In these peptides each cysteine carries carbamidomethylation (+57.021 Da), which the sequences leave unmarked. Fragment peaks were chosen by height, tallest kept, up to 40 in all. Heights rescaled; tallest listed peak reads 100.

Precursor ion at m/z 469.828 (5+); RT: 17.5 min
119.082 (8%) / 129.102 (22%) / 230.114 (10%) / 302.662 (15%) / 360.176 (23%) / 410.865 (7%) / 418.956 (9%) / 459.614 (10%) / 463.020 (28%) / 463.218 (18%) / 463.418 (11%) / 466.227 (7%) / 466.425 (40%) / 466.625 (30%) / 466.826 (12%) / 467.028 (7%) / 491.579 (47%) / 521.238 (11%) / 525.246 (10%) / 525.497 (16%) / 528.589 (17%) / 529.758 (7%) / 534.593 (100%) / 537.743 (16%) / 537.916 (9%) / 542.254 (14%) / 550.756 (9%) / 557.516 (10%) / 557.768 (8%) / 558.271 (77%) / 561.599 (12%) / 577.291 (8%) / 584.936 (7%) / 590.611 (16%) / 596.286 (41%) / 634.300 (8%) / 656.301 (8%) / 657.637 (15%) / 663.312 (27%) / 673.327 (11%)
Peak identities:
| m/z | ion |
|---|---|
| 302.66 | y5 2+ |
| 360.18 | y6 2+ |
| 537.74 | y9 2+ |
| 410.87 | y10 3+ |
| 491.58 | y12 3+ |
| 534.59 | y13 3+ |
| 596.29 | y15 3+ |
| 634.30 | y16 3+ |
| 663.31 | y17 3+ |
| 673.33 | b6 |
| 558.27 | b10 2+ |
| 542.25 | b5-NH3 |
| 656.30 | b6-NH3 |
| 466.23 | p-H2O 5+ |
| 466.43 | p-NH3 5+ |
| 230.11 | int. TQ |
| 466.63 | p-NH3 5+ isotope |
| 466.83 | p-NH3 5+ 2nd isotope |
| 467.03 | p-NH3 5+ 3rd isotope |
Peptide: KTQSNNAENKRPEEDRESGR
Match probability: 0.99
Mods: none | Theoretical neutral mass: 2344.1116 Da | Taxon: Homo sapiens | Precursor neutral mass: 2344.104 Da

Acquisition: Sample from Homo sapiens. Recorded for this sample: material: cultured breast cancer cells. Digested with trypsin. The fragments were produced by HCD.